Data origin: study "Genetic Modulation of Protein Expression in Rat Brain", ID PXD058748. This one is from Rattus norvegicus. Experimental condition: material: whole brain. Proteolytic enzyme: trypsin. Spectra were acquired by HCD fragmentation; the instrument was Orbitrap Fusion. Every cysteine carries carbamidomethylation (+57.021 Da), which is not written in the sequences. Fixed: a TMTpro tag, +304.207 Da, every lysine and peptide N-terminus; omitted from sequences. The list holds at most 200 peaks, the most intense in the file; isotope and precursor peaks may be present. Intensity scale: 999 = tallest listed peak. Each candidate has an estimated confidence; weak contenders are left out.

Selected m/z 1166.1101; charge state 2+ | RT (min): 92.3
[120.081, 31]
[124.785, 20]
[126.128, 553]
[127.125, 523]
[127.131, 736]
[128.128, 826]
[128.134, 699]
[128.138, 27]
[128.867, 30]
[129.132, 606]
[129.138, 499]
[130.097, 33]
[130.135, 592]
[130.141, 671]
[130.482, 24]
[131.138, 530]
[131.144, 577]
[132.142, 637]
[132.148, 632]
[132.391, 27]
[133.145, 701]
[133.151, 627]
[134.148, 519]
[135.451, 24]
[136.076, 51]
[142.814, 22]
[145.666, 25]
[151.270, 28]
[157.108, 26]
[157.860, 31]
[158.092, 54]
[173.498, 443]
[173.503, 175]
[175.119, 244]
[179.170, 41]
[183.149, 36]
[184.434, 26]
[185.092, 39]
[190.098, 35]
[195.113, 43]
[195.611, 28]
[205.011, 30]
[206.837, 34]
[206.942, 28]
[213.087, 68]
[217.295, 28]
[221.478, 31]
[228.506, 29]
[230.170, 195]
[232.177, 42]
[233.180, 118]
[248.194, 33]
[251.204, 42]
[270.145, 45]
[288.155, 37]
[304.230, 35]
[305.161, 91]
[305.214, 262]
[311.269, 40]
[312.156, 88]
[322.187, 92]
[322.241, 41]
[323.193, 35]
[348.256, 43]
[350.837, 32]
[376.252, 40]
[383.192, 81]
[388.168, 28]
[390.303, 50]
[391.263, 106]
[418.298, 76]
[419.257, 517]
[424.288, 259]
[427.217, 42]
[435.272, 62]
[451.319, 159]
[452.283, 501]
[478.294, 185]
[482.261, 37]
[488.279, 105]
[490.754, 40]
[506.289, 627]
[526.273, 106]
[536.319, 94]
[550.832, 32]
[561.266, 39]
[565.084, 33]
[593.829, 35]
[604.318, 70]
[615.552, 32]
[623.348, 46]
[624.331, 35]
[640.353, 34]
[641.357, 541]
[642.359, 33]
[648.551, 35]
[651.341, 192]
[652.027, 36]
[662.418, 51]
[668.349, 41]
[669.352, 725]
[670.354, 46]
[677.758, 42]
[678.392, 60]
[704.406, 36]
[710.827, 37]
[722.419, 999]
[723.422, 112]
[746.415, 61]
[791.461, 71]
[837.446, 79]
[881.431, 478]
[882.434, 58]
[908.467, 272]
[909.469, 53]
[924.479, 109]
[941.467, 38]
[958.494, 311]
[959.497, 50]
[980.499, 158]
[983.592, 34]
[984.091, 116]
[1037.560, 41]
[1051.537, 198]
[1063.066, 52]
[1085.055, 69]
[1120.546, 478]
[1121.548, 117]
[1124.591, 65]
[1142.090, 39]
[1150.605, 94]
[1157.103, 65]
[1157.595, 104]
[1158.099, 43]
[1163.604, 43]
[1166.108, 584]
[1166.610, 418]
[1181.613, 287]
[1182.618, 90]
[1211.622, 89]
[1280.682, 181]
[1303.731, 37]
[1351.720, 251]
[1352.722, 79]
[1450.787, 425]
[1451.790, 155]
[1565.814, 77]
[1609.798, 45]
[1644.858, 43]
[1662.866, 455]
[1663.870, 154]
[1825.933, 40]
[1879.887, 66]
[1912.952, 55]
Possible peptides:
1. NSYPDVAVGSLSDSVTIFR (confidence 0.99)
Modified residues: only the fixed ones; Chemical formula: C97[13C]7H164N24[15N]2O34; Theoretical neutral mass: 2330.2079 Da; Bond coverage: 17 of 18; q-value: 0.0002; Organism: Rattus norvegicus; Stretches of unproven order: S14-V15
Ions assigned: 120.08 = immonium F, 126.13 = reporter, 127.13 = reporter, 127.13 = reporter, 128.13 = reporter, 128.13 = reporter, 128.14 = reporter, 129.13 = reporter, 129.14 = reporter, 130.14 = reporter, 130.14 = reporter, 131.14 = reporter, 131.14 = reporter, 132.14 = reporter, 132.15 = reporter, 133.15 = reporter, 133.15 = reporter, 134.15 = reporter, 136.08 = immonium Y, 157.11 = y1-H2O, 158.09 = y1-NH3, 175.12 = y1, 185.09 = int. PD-CO, 213.09 = int. PD, 270.15 = int. SLS-H2O, 288.16 = int. SLS, 305.16 = y2-NH3, 305.21 = tag ion, 312.16 = int. PDV, 322.19 = y2, 323.19 = y2 iso1, 383.19 = int. PDVA, 391.26 = a1, 419.26 = b1, 435.27 = y3, 478.29 = a2, 482.26 = int. PDVAV, 488.28 = b2-H2O, 506.29 = b2, 536.32 = y4, 641.36 = a3, 642.36 = a3 iso1, 651.34 = b3-H2O, 669.35 = b3, 670.35 = b3 iso1, 704.41 = y6-H2O, 722.42 = y6, 723.42 = y6 iso1, 837.45 = y7, 881.43 = b5, 882.43 = b5 iso1, 924.48 = y8, 980.50 = b6, 1037.56 = y9, 1051.54 = b7, 1124.59 = y10, 1150.61 = b8, 1157.10 = precursor-H2O^2, 1157.60 = precursor-NH3^2, 1158.10 = precursor-NH3^2 iso1, 1163.60 = y11-H2O, 1166.11 = precursor^2, 1166.61 = precursor^2 iso1, 1181.61 = y11, 1182.62 = y11 iso1, 1280.68 = y12, 1351.72 = y13, 1352.72 = y13 iso1, 1450.79 = y14, 1451.79 = y14 iso1, 1565.81 = y15, 1609.80 = b13, 1644.86 = y16-H2O, 1662.87 = y16, 1663.87 = y16 iso1, 1825.93 = y17, 1912.95 = y18